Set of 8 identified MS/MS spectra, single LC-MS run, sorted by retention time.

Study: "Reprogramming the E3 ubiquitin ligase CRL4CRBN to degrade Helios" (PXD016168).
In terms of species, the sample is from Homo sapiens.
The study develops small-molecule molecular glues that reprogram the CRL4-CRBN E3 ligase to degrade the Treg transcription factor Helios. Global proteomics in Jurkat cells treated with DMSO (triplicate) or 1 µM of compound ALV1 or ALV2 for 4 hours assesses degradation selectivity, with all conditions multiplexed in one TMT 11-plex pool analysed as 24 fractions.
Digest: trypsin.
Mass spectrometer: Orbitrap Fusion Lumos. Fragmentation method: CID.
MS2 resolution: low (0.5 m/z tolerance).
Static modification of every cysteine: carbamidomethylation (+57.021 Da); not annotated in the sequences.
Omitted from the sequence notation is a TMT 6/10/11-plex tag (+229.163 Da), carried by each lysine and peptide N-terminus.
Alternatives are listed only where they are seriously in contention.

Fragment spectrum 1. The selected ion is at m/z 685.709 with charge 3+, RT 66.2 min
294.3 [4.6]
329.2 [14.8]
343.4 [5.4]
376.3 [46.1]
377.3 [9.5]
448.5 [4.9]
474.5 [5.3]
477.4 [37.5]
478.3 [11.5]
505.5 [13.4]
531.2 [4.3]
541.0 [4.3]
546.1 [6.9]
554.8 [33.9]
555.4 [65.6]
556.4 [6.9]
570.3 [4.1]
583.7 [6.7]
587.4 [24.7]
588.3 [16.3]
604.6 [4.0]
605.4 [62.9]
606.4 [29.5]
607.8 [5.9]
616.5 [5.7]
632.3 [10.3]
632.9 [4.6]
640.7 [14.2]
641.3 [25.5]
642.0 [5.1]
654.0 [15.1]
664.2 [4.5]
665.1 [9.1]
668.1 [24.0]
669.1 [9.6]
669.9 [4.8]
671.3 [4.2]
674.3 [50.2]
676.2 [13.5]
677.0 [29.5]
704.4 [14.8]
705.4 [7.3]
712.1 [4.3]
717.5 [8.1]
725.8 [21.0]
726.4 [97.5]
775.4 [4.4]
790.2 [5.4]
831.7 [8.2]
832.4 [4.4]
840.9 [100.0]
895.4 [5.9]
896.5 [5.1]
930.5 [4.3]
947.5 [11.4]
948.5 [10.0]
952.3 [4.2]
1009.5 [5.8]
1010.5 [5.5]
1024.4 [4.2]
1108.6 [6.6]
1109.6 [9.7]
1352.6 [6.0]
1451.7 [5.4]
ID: VPEPNENVGDAVQTK
Reliability: 99%
Other possibilities: nothing close
Measured neutral mass: 2054.105 Da | Residues the ladder does not order: P2-E6, G9-D10
Fragment annotation: 376.3 -> y1 | 477.4 -> y2 | 605.4 -> y3 | 704.4 -> y4 | 775.4 -> y5 | 947.5 -> y7 | 474.5 -> y7^2 | 329.2 -> b1 | 895.4 -> b6 | 1009.5 -> b7 | 505.5 -> b7^2 | 1108.6 -> b8 | 554.8 -> b8^2 | 640.7 -> b10^2 | 676.2 -> b11^2 | 725.8 -> b12^2 | 840.9 -> b14^2 | 587.4 -> y3-H2O | 930.5 -> y7-NH3 | 831.7 -> b14-H2O^2 | 632.3 -> b10-H2O^2 or b10-NH3^2 | 377.3 -> y1 iso1 | 478.3 -> y2 iso1 | 606.4 -> y3 iso1 | 705.4 -> y4 iso1

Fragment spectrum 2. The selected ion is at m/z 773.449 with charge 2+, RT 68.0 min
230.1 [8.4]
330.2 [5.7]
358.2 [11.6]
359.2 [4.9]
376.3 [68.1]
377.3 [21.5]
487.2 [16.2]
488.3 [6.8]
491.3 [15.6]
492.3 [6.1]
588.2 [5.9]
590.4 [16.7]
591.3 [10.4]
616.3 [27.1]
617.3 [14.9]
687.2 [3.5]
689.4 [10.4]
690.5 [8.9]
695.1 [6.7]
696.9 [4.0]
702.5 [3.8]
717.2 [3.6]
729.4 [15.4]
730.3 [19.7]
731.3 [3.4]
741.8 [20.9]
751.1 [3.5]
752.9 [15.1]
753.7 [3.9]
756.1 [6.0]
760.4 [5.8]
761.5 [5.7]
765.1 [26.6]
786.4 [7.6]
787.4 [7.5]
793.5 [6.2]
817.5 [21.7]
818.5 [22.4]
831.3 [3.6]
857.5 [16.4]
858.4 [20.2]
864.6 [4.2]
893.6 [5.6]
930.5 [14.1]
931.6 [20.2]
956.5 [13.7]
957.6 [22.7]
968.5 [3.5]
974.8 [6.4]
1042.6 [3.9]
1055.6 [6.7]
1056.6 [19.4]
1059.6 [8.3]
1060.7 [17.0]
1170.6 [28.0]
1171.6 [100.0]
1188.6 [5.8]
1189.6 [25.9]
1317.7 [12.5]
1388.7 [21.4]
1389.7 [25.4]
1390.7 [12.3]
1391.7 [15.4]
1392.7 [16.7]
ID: QEELGAVVDK
Reliability: 99%
Other possibilities: nothing close
Measured neutral mass: 1544.883 Da | Residues the ladder does not order: none
Fragment annotation: 376.3 -> y1 | 491.3 -> y2 | 590.4 -> y3 | 689.4 -> y4 | 760.4 -> y5 | 817.5 -> y6 | 930.5 -> y7 | 1059.6 -> y8 | 1188.6 -> y9 | 358.2 -> b1 | 487.2 -> b2 | 616.3 -> b3 | 729.4 -> b4 | 786.4 -> b5 | 857.5 -> b6 | 956.5 -> b7 | 1055.6 -> b8 | 1170.6 -> b9 | 1042.6 -> y8-NH3 | 1171.6 -> y9-NH3 | 330.2 -> a1 | 588.2 -> a3 | 377.3 -> y1 iso1 | 488.3 -> b2 iso1 | 492.3 -> y2 iso1

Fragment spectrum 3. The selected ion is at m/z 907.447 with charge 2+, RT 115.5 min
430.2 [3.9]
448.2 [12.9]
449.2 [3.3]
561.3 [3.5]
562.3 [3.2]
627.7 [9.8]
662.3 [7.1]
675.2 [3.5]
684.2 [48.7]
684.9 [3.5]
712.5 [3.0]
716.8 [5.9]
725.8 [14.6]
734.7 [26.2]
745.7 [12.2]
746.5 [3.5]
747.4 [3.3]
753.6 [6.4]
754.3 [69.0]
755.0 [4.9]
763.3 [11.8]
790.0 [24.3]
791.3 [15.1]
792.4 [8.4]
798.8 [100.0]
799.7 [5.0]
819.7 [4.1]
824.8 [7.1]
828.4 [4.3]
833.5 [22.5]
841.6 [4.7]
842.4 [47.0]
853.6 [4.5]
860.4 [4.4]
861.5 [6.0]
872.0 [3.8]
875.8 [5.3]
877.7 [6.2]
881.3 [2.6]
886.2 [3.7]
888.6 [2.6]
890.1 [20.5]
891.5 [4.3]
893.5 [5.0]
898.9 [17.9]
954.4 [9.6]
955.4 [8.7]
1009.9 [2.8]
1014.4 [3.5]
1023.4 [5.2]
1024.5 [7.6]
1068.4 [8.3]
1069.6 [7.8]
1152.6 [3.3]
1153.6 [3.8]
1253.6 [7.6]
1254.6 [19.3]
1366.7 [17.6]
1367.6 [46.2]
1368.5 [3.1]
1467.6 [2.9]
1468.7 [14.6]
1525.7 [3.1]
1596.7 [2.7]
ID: METAEYNGQITGASL
Reliability: 99%
Other possibilities: nothing close
Measured neutral mass: 1812.879 Da | Residues the ladder does not order: M1-A4, G8-Q9, G12-L15
Fragment annotation: 448.2 -> y5 | 561.3 -> y6 | 860.4 -> y9 | 1023.4 -> y10 | 1152.6 -> y11 | 662.3 -> b4 | 791.3 -> b5 | 954.4 -> b6 | 1068.4 -> b7 | 1253.6 -> b9 | 1366.7 -> b10 | 1467.6 -> b11 | 430.2 -> y5-H2O | 842.4 -> y9-H2O | 763.3 -> a5 | 449.2 -> y5 iso1 | 792.4 -> b5 iso1

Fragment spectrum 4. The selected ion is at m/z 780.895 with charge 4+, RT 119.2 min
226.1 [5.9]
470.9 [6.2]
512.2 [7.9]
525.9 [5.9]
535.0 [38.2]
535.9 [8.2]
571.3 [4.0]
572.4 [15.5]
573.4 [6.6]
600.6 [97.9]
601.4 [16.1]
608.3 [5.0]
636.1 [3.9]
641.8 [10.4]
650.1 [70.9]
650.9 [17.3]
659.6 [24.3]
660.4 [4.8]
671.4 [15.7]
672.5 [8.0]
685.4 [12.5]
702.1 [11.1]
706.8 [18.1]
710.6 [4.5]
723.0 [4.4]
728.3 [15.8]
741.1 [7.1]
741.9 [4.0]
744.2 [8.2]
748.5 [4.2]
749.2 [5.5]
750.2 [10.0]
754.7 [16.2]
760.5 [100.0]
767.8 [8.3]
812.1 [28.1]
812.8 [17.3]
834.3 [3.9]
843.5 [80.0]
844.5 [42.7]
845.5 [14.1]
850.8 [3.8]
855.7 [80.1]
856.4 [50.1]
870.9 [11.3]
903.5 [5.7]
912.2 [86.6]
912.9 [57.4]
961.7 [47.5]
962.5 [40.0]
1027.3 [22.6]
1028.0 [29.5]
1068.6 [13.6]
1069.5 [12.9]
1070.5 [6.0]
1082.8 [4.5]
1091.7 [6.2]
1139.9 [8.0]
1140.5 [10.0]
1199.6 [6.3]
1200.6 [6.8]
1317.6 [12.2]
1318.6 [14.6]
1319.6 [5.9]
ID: VSGVVGDPQMVLSAPHPGLSEAHNPAGHM
Reliability: 90%
Other possibilities: nothing close
Measured neutral mass: 3119.551 Da | Residues the ladder does not order: V1-V4, G6-D7, P8-Q9, A14-H16, P17-L19, S20-E21, A22-N24, P25-M29
Fragment annotation: 512.2 -> y5 | 834.3 -> y8 | 525.9 -> y10^2 | 1317.6 -> y13 | 659.6 -> y13^2 | 812.1 -> y16^2 | 855.7 -> y17^2 | 912.2 -> y18^2 | 961.7 -> y19^2 | 685.4 -> y20^3 | 1139.9 -> y22^2 | 760.5 -> y22^3 | 572.4 -> b4 | 671.4 -> b5 | 843.5 -> b7 | 1068.6 -> b9 | 535.0 -> b9^2 | 1199.6 -> b10 | 600.6 -> b10^2 | 650.1 -> b11^2 | 750.2 -> b13^2 | 728.3 -> b6 or y14^2 | 767.8 -> y15-NH3^2 or y15-H2O^2 | 1027.3 -> y20^2 or b19-H2O^2 | 573.4 -> b4 iso1 | 672.5 -> b5 iso1 | 844.5 -> b7 iso1

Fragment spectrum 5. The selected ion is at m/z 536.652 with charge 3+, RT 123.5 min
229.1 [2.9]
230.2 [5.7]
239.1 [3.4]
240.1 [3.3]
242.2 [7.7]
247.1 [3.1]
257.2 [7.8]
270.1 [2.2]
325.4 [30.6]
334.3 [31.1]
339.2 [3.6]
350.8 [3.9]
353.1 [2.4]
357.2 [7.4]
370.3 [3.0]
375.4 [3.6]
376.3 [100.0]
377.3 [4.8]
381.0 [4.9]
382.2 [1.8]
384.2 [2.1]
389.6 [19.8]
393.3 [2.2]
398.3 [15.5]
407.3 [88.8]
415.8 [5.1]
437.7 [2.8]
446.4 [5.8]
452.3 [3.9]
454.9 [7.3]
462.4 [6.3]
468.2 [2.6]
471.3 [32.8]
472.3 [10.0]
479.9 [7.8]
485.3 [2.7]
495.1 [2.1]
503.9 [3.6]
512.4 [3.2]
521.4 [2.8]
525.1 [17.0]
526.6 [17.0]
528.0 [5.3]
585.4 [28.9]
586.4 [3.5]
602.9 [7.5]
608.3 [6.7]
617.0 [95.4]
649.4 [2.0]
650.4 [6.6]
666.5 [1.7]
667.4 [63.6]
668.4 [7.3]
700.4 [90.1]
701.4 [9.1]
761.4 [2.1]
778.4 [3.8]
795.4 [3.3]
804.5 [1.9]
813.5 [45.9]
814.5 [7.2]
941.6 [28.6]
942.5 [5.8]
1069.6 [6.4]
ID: EIIDLQQYK
Reliability: 99%
Other possibilities: nothing close
Measured neutral mass: 1606.934 Da | Residues the ladder does not order: E1-I3
Fragment annotation: 376.3 -> y1 | 270.1 -> y2^2 | 667.4 -> y3 | 334.3 -> y3^2 | 454.9 -> y5^2 | 512.4 -> y6^2 | 585.4 -> b3 | 700.4 -> b4 | 350.8 -> b4^2 | 813.5 -> b5 | 407.3 -> b5^2 | 941.6 -> b6 | 471.3 -> b6^2 | 1069.6 -> b7 | 617.0 -> b8^2 | 521.4 -> y2-H2O | 649.4 -> y3-H2O | 650.4 -> y3-NH3 | 778.4 -> y4-NH3 | 526.6 -> b7-H2O^2 | 389.6 -> y4-NH3^2 or y4-H2O^2 | 398.3 -> y4^2 or b5-H2O^2 | 377.3 -> y1 iso1 | 586.4 -> b3 iso1 | 668.4 -> y3 iso1 | 701.4 -> b4 iso1 | 814.5 -> b5 iso1 | 942.5 -> b6 iso1

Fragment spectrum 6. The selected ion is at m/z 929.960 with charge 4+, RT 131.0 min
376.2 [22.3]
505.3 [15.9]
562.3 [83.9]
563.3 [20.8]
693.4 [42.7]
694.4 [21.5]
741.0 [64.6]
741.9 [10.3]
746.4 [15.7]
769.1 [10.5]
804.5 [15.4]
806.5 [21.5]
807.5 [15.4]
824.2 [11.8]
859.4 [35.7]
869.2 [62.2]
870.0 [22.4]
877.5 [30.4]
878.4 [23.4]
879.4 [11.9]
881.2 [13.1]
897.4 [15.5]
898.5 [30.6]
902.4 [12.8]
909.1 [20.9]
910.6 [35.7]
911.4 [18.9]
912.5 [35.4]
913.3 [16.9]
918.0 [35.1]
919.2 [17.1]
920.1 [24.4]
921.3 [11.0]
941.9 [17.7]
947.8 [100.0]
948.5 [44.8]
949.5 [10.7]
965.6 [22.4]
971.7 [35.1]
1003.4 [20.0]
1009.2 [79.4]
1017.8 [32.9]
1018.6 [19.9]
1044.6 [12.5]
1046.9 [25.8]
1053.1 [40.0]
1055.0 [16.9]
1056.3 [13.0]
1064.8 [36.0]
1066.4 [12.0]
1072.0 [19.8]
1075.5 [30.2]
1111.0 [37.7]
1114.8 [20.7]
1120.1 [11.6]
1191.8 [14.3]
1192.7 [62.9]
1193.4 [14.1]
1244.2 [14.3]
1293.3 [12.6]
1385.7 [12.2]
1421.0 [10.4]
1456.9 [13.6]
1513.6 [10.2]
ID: EEGNPVASLGHSEAETPVDAYSNGQAALMGEK
Reliability: 99%
Other possibilities: nothing close
Measured neutral mass: 3715.811 Da | Residues the ladder does not order: E1-S8, L9-E13, T16-V18, D19-A20, Y21-Q25
Fragment annotation: 376.2 -> y1 | 505.3 -> y2 | 562.3 -> y3 | 693.4 -> y4 | 806.5 -> y5 | 877.5 -> y6 | 948.5 -> y7 | 902.4 -> y24^3 | 769.1 -> b13^2 | 804.5 -> b14^2 | 869.2 -> b15^2 | 1017.8 -> b18^2 | 1111.0 -> b20^2 | 1421.0 -> b26^2 | 910.6 -> b16-H2O^2 | 563.3 -> y3 iso1 | 694.4 -> y4 iso1 | 949.5 -> y7 iso1

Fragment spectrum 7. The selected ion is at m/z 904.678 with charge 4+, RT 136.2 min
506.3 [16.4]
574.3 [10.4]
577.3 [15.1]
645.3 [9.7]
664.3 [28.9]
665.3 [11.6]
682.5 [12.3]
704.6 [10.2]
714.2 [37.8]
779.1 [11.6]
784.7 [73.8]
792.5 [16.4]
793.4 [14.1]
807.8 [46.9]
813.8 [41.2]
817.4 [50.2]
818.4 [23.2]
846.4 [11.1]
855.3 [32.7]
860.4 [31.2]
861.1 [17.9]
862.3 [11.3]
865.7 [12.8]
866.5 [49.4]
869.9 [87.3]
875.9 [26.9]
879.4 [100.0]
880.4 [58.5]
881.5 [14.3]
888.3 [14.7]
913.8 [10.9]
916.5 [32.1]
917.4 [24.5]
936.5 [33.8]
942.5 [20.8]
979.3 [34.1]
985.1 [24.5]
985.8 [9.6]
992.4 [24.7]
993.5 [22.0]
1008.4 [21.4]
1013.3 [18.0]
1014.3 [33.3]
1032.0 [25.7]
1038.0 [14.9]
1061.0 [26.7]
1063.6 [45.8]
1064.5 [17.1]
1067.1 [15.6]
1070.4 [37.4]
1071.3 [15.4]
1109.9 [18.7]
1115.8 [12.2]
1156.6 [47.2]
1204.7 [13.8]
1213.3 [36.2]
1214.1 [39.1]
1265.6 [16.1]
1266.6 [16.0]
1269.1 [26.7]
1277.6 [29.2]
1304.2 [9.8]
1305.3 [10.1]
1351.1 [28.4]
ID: MNVAGDVFQNGESATHHNPDSWISQSASFPR
Reliability: 99%
Other possibilities: nothing close
Measured neutral mass: 3614.683 Da | Residues the ladder does not order: M1-V3, G5-D6, N10-H17, P19-D20, S21-W22, S28-R31
Fragment annotation: 506.3 -> y4 | 577.3 -> y5 | 664.3 -> y6 | 792.5 -> y7 | 879.4 -> y8 | 992.4 -> y9 | 1265.6 -> y11 | 1213.3 -> y22^2 | 574.3 -> b3 | 645.3 -> b4 | 817.4 -> b6 | 916.5 -> b7 | 1063.6 -> b8 | 1013.3 -> b17^2 | 1070.4 -> b18^2 | 784.7 -> b20^3 | 665.3 -> y6 iso1 | 818.4 -> b6 iso1 | 880.4 -> y8 iso1 | 1064.5 -> b8 iso1 | 1266.6 -> y11 iso1

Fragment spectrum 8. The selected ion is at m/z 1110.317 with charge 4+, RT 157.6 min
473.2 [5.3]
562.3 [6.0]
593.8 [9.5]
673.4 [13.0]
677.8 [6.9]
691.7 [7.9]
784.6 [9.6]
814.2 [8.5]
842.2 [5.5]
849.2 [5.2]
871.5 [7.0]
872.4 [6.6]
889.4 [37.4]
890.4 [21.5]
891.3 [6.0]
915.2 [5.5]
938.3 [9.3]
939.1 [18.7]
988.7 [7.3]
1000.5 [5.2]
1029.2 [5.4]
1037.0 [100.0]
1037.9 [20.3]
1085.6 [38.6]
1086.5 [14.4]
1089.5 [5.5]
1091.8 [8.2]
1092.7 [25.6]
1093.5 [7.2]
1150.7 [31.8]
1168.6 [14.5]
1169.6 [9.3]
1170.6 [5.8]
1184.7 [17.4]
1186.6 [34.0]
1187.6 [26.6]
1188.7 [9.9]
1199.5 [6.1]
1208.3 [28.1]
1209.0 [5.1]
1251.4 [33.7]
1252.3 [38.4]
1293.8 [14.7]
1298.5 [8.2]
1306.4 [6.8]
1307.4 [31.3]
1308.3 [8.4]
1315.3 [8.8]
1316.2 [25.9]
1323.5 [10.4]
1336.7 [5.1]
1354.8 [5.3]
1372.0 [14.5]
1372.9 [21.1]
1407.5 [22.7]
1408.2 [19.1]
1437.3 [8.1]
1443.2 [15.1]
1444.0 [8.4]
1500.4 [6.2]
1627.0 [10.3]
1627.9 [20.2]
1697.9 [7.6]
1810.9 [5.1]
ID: QDTVSEPVTPASLAALQSDVQPVGHDYVEEVRNDEGK
Reliability: 90%
Other possibilities: nothing close
Measured neutral mass: 4437.239 Da | Residues the ladder does not order: Q1-D2, T3-V4, S5-E6, P7-V8, P10-A11, S12-L13, S18-D34, E35-K37
Fragment annotation: 562.3 -> y3 | 1251.4 -> y20^2 | 1315.3 -> y21^2 | 1372.0 -> y22^2 | 1407.5 -> y23^2 | 1443.2 -> y24^2 | 1029.2 -> y26^3 | 1627.0 -> y28^2 | 473.2 -> b2 | 673.4 -> b4 | 889.4 -> b6 | 1085.6 -> b8 | 1186.6 -> b9 | 593.8 -> b9^2 | 1354.8 -> b11 | 1168.6 -> b9-H2O | 1336.7 -> b11-H2O | 890.4 -> b6 iso1 | 1086.5 -> b8 iso1 | 1169.6 -> b9-H2O iso1 | 1187.6 -> b9 iso1